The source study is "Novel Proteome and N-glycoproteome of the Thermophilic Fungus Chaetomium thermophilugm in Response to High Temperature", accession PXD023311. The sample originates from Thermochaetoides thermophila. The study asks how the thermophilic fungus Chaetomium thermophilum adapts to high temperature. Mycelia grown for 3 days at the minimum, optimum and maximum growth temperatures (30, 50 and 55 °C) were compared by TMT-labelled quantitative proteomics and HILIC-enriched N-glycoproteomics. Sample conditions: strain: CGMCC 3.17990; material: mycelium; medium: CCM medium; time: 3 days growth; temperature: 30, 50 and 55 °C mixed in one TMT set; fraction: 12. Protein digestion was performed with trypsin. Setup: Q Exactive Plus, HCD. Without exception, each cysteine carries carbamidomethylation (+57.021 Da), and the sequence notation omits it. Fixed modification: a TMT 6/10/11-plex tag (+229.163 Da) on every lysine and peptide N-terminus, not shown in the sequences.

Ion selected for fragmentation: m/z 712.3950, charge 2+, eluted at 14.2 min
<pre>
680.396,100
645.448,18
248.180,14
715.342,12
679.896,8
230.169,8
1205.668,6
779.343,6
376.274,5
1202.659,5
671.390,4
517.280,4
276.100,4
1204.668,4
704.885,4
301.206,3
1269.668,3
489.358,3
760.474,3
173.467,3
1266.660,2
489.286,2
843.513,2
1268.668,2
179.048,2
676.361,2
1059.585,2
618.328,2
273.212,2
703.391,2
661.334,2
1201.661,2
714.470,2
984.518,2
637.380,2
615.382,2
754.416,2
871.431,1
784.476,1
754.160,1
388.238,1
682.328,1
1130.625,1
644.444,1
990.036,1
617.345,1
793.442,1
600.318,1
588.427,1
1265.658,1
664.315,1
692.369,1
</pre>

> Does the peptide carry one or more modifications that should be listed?
Yes, namely oxidation on M4 and deamidation on N5.

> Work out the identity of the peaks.
- 230.169: tag ion
- 273.212: a(1)
- 301.206: b(1)
- 376.274: y(1)
- 388.238: b(2)
- 489.286: a(3)
- 489.358: y(2)
- 517.280: b(3)
- 588.427: y(3)
- 600.318: b(4)-CH4SO
- 645.448: y(4)
- 664.315: b(4)
- 680.396: precursor-CH4SO²⁺
- 703.391: precursor-H2O²⁺
- 715.342: b(5)-CH4SO
- 760.474: y(5)
- 779.343: b(5)
- 843.513: y(6)-CH4SO
- 871.431: b(7)-CH4SO
- 984.518: b(8)-CH4SO
- 1059.585: y(8)-CH4SO

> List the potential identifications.
ASEM[Oxidation]N[Deamidated]GVLK
Assignment confidence: 0.99